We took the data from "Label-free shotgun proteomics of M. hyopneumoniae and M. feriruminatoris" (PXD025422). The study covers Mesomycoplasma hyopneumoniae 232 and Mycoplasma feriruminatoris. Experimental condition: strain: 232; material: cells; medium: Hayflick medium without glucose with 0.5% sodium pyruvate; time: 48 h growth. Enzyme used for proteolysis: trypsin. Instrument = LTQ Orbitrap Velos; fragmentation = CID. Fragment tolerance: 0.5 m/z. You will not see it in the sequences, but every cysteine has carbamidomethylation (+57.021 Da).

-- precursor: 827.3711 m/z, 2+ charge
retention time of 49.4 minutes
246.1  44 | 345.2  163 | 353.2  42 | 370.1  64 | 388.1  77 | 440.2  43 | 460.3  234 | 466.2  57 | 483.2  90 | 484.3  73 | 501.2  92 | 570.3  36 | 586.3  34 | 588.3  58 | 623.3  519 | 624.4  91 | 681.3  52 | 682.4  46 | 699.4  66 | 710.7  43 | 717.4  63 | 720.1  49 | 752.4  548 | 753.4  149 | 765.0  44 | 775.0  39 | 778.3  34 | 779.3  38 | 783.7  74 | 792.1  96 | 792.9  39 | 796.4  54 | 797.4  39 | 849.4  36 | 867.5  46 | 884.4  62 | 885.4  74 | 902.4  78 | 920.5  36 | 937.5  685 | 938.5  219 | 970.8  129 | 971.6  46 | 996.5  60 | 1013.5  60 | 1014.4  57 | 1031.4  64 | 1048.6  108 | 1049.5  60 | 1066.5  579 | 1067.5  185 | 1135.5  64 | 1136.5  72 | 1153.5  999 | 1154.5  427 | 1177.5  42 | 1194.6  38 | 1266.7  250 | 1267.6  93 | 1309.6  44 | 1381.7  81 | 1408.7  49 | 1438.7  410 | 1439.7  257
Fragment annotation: 246.1 -> y2 +AR, 345.2 -> y3 +V, 460.3 -> y4 +D, 623.3 -> y5 +Y, 752.4 -> y6 +E, 937.5 -> y8 +NA, 1066.5 -> y9 +E, 1153.5 -> y10 +S, 1266.7 -> y11 +L, 1381.7 -> y12 +D, 1438.7 -> y13 +G, 388.1 -> b4, 501.2 -> b5 +L, 588.3 -> b6 +S, 717.4 -> b7 +E, 902.4 -> b9 +NA, 1031.4 -> b10 +E, 1194.6 -> b11 +Y, 1309.6 -> b12 +D, 1408.7 -> b13 +V, 920.5 -> y8-NH3, 1135.5 -> y10-H2O, 1136.5 -> y10-NH3, 370.1 -> b4-H2O, 483.2 -> b5-H2O, 570.3 -> b6-H2O, 699.4 -> b7-H2O, 884.4 -> b9-H2O, 885.4 -> b9-NH3, 1013.5 -> b10-H2O, 1177.5 -> b11-NH3, 624.4 -> y5 iso1, 753.4 -> y6 iso1, 938.5 -> y8 iso1, 1067.5 -> y9 iso1, 1154.5 -> y10 iso1, 1267.6 -> y11 iso1, 1439.7 -> y13 iso1
Peptide matches:
1. SQGDLSENAEYDVAR	99%
Formula: C67H104N20O29
Monoisotopic mass: 1652.7278 Da
Mass error: -0.1 ppm
Matched intensity: 83%
Backbone bonds with an ion: 11 of 14
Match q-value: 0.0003
Measured neutral mass: 1652.728 Da
Order not fixed by the main ion series: S1-Q2, N8-A9, A14-R15